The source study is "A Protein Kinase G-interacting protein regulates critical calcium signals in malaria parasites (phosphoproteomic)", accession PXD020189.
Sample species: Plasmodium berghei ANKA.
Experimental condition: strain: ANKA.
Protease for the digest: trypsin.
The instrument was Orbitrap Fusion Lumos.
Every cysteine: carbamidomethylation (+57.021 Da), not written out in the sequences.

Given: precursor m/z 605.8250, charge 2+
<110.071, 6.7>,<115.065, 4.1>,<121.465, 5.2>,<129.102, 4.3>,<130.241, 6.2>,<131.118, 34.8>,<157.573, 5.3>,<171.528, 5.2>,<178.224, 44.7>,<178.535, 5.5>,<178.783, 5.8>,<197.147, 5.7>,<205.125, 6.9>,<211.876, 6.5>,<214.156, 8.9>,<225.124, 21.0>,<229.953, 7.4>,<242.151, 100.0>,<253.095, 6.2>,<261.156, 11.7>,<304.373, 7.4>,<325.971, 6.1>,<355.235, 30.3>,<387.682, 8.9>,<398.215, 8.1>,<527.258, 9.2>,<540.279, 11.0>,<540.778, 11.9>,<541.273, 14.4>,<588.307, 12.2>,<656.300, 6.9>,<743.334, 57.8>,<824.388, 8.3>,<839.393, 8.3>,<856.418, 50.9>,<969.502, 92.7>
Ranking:
1. LQLLSEEHNK | 99%
Modifications: none
Elemental formula: C52H87N15O18
Monoisotopic mass: 1209.6354 Da
Error: +0.1 ppm
Matched intensity: 68%
Bonds covered: 7 of 9
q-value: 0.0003
Protein match: Eukaryotic translation initiation factor 3 subunit A (PBANKA_1428700, A0A509AUK4)
Measured neutral mass: 1209.635 Da
Peak labels:
110.07 imm H
129.10 y1-H2O
214.16 a2
225.12 b2-NH3
242.15 b2
261.16 y2
355.24 b3
398.22 y3
527.26 y4
540.28 y9-H2O++
540.78 y9-H2O++ isotope
656.30 y5
743.33 y6
839.39 y7-NH3
856.42 y7
969.50 y8